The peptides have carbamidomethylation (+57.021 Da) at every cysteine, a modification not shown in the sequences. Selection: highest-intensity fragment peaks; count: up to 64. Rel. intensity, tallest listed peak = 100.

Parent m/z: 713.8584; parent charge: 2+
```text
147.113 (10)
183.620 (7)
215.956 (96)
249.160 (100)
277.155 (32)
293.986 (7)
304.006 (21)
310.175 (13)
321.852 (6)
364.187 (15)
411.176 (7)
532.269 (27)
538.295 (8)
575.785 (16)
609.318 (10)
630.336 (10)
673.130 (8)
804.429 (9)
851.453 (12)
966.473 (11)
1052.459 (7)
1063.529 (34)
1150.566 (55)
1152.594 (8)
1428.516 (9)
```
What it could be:
1. YISPDELADLYK	almost certain
Error: -0.4 ppm
Share of listed intensity explained: 64%
Bonds covered: 8 of 11
Protein's organism: Danio rerio
Annotated peaks:
  147.113 y1
  249.160 a2
  277.155 b2
  310.175 y2
  364.187 b3
  532.269 y9^2
  538.295 y4
  575.785 y10^2
  609.318 y5
  851.453 y7
  966.473 y8
  1063.529 y9
  1150.566 y10

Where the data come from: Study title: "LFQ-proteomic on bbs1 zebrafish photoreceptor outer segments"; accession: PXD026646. Organism(s): Danio rerio. For digestion, trypsin was used. How were the spectra acquired? On Q Exactive HF, using HCD.